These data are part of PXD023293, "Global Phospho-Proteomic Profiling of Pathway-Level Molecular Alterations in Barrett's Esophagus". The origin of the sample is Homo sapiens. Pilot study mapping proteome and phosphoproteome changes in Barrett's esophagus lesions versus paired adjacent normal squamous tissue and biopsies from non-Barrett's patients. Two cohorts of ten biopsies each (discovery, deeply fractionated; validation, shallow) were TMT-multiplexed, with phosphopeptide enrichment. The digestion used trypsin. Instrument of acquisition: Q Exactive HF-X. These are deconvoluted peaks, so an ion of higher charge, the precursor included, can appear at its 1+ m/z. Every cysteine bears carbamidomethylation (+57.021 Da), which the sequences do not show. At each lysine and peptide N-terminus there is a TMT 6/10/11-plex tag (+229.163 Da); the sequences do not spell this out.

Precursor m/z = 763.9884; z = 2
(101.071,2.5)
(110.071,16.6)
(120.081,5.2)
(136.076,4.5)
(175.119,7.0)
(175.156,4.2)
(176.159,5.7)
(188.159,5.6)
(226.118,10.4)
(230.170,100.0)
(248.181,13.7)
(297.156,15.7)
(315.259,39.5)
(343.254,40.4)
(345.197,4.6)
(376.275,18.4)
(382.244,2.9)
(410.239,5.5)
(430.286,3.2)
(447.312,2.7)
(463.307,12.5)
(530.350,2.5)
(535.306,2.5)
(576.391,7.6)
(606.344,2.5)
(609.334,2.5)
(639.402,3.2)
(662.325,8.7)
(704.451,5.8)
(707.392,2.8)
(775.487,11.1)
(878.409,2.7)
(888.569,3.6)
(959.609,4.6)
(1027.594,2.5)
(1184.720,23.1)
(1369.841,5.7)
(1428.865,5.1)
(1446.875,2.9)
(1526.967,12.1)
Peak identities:
* 376.275 = y1
* 463.307 = y2
* 576.391 = y3
* 704.451 = y4
* 775.487 = y5
* 888.569 = y6
* 959.609 = y7
* 1184.720 = y9
* 343.254 = b1
* 639.402 = b4
* 315.259 = a1
* 1526.967 = prec
* 297.156 = internal PQA
* 410.239 = internal PQAI
* 609.334 = internal PQAIAQ
* 101.071 = immonium Q
* 230.170 = intact tag
Shortlist: {"IPQAIAQLSK": "very strong"}
Modified residues: only the fixed ones
Formula: C64[13C]8H125N15[15N]2O18
Theoretical neutral mass: 1525.9598 Da
Error: +1.6 ppm
Matched intensity: 71%
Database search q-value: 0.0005
Protein: NADH dehydrogenase [ubiquinone] 1 alpha subcomplex subunit 9, mitochondrial (NDUFA9, Q16795)
Position in protein: 148-157